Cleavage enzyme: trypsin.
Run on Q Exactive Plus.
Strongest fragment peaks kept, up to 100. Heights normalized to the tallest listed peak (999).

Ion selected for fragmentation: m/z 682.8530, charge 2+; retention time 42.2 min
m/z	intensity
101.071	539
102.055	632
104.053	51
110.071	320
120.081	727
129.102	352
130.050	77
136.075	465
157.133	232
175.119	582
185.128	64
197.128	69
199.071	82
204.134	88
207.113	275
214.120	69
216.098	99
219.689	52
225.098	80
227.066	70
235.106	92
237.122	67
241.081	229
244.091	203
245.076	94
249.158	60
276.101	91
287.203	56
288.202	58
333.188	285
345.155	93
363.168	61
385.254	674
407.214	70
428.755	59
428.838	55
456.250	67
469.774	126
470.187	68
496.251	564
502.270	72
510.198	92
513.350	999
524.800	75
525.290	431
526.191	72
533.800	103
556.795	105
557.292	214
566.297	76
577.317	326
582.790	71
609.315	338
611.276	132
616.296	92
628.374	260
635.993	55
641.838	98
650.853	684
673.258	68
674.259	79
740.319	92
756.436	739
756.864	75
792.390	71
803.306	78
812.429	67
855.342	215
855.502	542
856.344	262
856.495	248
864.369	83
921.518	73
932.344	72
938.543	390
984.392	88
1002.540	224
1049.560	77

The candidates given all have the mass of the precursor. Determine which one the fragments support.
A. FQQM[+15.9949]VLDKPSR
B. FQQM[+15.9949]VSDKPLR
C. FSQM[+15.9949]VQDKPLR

C fits best.

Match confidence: very high
Peak identities:
imm Q: 101.071
imm M: 104.053
imm F: 120.081
y1: 175.119
a2: 207.113
b2: 235.106
y2: 288.202
b3-H2O: 345.155
b3: 363.168
y3: 385.254
b4: 510.198
y4: 513.350
y9-H2O++: 556.795
y9-NH3++: 557.292
y10-CH4SO++: 577.317
y10++: 609.315
y5: 628.374
precursor-CH4SO++: 650.853
y6: 756.436
y7: 855.502
y8-CH4SO: 938.543
y8: 1002.540